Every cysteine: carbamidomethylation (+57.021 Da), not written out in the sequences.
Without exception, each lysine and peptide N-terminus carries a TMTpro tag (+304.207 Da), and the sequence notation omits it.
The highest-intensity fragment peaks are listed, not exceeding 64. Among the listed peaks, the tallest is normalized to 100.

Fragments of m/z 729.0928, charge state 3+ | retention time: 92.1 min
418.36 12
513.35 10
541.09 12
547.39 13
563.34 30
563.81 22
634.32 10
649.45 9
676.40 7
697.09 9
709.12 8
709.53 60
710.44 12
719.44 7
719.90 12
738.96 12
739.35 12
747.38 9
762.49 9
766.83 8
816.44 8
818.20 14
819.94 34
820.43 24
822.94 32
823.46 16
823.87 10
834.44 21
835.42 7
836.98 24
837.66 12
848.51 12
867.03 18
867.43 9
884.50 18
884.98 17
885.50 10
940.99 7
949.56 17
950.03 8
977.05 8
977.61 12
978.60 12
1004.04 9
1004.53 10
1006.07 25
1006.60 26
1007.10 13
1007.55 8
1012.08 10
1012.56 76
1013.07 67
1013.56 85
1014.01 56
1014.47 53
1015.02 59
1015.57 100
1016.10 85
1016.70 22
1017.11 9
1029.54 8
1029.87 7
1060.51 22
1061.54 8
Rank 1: LESLSPEFLRPVPQLR
ID confidence: confident, 99%
Mods: only the fixed ones
Molecular formula: C94[13C]7H166N24[15N]2O27
Matched intensity: 29%
Precursor neutral mass: 2184.257 Da
Fragment matches: b1 at 418.36, y4 at 513.35, b2 at 547.39, y9 2+ at 563.34, b3 at 634.32, y11 2+ at 676.40, y6 at 709.53, y6 isotope at 710.44, a4 at 719.44, y12 2+ at 719.90, b10 2+ at 738.96, b4 at 747.38, b5-H2O at 816.44, y14 2+ at 819.94, b5 at 834.44, b5 isotope at 835.42, b12 2+ at 836.98, y7-NH3 at 848.51, y15 2+ at 884.50, b14 2+ at 949.56, y8 at 978.60, b15 2+ at 1006.07, b7 at 1060.51, b7 isotope at 1061.54

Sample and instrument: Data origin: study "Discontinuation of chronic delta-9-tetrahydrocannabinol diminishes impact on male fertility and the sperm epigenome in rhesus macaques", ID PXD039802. Species sampled: Macaca mulatta. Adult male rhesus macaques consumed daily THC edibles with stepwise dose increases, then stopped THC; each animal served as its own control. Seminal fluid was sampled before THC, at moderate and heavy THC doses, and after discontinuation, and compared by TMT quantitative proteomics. Sample details: run type: fraction series; material: seminal fluid; mixed conditions: pre-THC, moderate THC, heavy THC and post-discontinuation samples plus pooled reference. Protease used: trypsin. Acquired on Orbitrap Fusion. Fragments were measured at unit resolution, so match them within 0.5 m/z.